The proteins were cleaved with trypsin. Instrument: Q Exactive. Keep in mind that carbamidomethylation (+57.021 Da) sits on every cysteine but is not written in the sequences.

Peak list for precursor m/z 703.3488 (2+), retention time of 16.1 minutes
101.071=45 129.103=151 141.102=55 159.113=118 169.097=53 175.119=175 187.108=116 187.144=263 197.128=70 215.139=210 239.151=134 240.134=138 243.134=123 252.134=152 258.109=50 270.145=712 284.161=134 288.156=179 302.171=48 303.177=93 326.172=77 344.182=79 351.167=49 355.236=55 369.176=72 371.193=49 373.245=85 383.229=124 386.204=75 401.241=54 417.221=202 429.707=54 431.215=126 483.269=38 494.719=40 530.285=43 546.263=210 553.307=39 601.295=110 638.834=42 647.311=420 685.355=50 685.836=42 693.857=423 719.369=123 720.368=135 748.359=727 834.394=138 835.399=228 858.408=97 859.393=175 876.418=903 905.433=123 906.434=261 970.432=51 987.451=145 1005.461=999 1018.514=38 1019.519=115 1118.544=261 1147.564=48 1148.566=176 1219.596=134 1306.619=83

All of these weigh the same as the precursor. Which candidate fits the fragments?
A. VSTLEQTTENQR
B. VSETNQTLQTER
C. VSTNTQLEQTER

Choice A, VSTLEQTTENQR.

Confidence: very strong, 99%
Peaks accounted for: 101.071 is immonium Q | 159.113 is a_2 | 169.097 is b_2-H2O | 175.119 is y_1 | 187.108 is b_2 | 187.144 is int. TL-CO | 197.128 is int. TL-H2O | 215.139 is int. TL | 243.134 is int. LE | 258.109 is int. EQ | 270.145 is b_3-H2O | 284.161 is int. STL-H2O | 288.156 is b_3 | 302.171 is int. STL | 303.177 is y_2 | 326.172 is int. TLE-H2O | 344.182 is int. TLE | 371.193 is int. LEQ | 373.245 is a_4 | 383.229 is b_4-H2O | 401.241 is b_4 | 417.221 is y_3 | 429.707 is y_7-H2O 2+ | 431.215 is int. STLE | 494.719 is y_8-NH3 2+ | 530.285 is b_5 | 546.263 is y_4 | 601.295 is y_10-H2O 2+ | 647.311 is y_5 | 748.359 is y_6 | 858.408 is y_7-H2O | 859.393 is y_7-NH3 | 876.418 is y_7 | 987.451 is y_8-H2O | 1005.461 is y_8 | 1118.544 is y_9 | 1219.596 is y_10 | 1306.619 is y_11